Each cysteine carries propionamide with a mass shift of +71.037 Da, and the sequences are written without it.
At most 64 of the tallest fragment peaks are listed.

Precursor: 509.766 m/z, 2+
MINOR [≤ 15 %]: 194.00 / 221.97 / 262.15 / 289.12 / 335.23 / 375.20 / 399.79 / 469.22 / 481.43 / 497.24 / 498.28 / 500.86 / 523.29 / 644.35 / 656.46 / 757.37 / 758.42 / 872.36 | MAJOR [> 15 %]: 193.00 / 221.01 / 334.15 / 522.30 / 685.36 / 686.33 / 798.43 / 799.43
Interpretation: GYLYFIDK (tentative, 50%); or GYLYFLDK (tentative, 50%)
Fragment matches, assuming the first: a2 (193.00), b2 (221.01), y2 (262.15), b3 (334.15), y3 (375.20), y6++ (399.79), a4 (469.22), y7++ (481.43), b4 (497.24), b4 iso1 (498.28), prec-H2O++ (500.86), y4 (522.30), y4 iso1 (523.29), b5 (644.35), y5 (685.36), y5 iso1 (686.33), b6 (757.37), b6 iso1 (758.42), y6 (798.43), y6 iso1 (799.43), b7 (872.36)

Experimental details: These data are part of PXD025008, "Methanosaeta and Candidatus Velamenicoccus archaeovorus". Conditions of this sample: run type: fraction series; organism: Methanosaeta and Candidatus Velamenicoccus archaeovorus (enrichment culture); material: cells; medium: methanogenic medium with limonene as carbon source; fraction: gel slice 10. Digestion was done with trypsin. These are CID spectra acquired on LTQ Orbitrap Velos. The fragment scans are low resolution (about ±0.5 m/z).